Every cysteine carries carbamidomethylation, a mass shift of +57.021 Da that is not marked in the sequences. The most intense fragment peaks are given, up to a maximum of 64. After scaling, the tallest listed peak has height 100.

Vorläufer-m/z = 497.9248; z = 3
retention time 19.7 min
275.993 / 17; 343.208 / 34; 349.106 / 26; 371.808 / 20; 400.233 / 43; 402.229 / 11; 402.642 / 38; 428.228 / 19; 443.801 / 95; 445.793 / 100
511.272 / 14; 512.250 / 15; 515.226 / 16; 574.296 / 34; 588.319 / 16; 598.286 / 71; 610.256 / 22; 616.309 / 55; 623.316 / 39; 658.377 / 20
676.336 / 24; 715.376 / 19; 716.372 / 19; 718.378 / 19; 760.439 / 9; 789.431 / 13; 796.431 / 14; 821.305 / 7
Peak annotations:
400.233,y4+
428.228,b4+
512.250,y5-NH3+
616.309,b6+
715.376,b7+
Top candidate: RAEASTVTFEPGAR - 90%
PTMs: none
Molecular formula: C63H102N20O22
Theoretical neutral mass: 1490.7478 Da
Mass error: +3.2 ppm
Share of listed intensity explained: 18%
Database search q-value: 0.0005
Organism: Brucella abortus
Neutral mass: 1490.753 Da
Order not fixed by the main ion series: R1-A4, S5-T6, T8-E10, P11-R14

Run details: The specimen is from Brucella abortus. Sample details: material: cell lysate; extract: Strep-tag affinity pull-down of MpcA (MagStrep XT beads). Cleaved with trypsin. Instrument of acquisition: timsTOF Pro.